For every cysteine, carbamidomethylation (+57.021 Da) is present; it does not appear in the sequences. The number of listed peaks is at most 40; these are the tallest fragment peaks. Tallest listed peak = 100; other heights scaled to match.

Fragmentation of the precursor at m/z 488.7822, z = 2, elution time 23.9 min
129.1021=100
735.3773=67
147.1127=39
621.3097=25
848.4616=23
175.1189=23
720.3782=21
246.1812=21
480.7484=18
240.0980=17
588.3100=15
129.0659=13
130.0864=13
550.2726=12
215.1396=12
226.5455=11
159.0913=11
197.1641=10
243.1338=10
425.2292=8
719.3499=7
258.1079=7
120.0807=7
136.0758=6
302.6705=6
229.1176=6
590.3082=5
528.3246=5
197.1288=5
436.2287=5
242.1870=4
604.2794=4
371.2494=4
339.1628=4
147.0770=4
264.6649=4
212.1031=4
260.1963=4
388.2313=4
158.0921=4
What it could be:
1) KIFAENVR, probability 75%
2) KIFVANER, probability 25%
Precursor neutral mass: 975.550 Da
Annotated peaks for the leading candidate:
129.1021=100 none
735.3773=67 y6
147.1127=39 none
621.3097=25 none
848.4616=23 y7
175.1189=23 y1
720.3782=21 none
246.1812=21 none
480.7484=18 none
240.0980=17 none
588.3100=15 y5
129.0659=13 none
130.0864=13 none
550.2726=12 none
215.1396=12 none
226.5455=11 none
159.0913=11 none
197.1641=10 none
243.1338=10 none
425.2292=8 none
719.3499=7 none
258.1079=7 none
120.0807=7 imm(F)
136.0758=6 none
302.6705=6 none
229.1176=6 none
590.3082=5 none
528.3246=5 none
197.1288=5 none
436.2287=5 none
242.1870=4 b2
604.2794=4 none
371.2494=4 none
339.1628=4 none
147.0770=4 none
264.6649=4 none
212.1031=4 none
260.1963=4 none
388.2313=4 y3
158.0921=4 y1-NH3

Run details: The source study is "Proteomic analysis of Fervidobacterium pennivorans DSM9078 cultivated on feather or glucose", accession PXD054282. Sample from Fervidobacterium pennivorans DSM 9078. Protease used: trypsin. Analysis was carried out on Orbitrap Exploris 480.